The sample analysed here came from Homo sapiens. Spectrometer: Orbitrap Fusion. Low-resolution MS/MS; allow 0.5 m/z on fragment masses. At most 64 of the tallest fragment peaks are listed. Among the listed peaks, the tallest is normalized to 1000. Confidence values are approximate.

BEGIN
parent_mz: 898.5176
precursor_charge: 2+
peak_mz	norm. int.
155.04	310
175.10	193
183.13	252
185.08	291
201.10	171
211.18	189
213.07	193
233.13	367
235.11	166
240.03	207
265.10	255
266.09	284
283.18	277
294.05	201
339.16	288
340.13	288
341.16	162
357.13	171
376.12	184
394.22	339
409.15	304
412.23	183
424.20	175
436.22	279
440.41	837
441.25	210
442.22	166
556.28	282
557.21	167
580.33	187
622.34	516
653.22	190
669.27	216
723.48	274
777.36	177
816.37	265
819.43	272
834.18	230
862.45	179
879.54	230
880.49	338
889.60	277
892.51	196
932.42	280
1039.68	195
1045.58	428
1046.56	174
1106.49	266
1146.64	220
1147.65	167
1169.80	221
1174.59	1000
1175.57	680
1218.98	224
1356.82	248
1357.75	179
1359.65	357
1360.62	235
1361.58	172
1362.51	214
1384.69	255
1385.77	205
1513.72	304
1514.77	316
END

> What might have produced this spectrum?
EIR[+10.0083]PALELLEPIEQK[+8.0142]
Reliability: 99%
Runners-up: none

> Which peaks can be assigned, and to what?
{"155.04": "y1+", "265.10": "y2-H2O+", "266.09": "y2-NH3+", "283.18": "y2+", "409.15": "b3+", "412.23": "y3+", "622.34": "y5+", "777.36": "y13++", "819.43": "b7+", "834.18": "y14++", "889.60": "precursor-H2O++", "932.42": "b8+", "1045.58": "b9+", "1046.56": "b9+ isotope", "1106.49": "y9+", "1146.64": "a10+", "1174.59": "b10+", "1175.57": "b10+ isotope", "1384.69": "b12+", "1385.77": "b12+ isotope", "1513.72": "b13+", "1514.77": "b13+ isotope"}

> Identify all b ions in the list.
b3, b7, b8, b9, b10, b12 and b13.